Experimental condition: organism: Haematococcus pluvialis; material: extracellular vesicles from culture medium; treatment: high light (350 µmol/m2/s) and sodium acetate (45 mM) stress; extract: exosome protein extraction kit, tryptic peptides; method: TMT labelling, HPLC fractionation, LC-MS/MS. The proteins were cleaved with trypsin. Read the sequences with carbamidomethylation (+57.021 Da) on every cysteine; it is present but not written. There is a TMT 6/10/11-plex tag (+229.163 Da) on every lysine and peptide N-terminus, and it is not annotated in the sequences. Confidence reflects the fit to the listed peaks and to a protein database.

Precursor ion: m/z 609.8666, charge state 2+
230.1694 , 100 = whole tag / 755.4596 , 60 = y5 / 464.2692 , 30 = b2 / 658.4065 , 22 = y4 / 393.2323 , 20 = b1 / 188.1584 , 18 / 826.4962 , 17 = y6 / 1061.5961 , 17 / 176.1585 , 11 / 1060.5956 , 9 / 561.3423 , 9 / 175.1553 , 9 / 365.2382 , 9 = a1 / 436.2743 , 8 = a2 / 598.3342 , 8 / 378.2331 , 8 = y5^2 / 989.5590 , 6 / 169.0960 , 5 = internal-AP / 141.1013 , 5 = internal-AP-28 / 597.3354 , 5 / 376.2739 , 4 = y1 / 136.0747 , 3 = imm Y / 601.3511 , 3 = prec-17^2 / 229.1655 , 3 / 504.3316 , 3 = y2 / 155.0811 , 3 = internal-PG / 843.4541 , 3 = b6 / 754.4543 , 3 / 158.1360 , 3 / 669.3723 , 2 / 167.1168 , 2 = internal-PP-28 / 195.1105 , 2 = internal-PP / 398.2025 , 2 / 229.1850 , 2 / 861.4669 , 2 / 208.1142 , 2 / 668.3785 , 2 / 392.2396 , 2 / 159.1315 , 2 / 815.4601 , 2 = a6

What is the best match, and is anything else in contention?
* YAPPGQK | very strong

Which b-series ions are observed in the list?
b1, b2 and b6.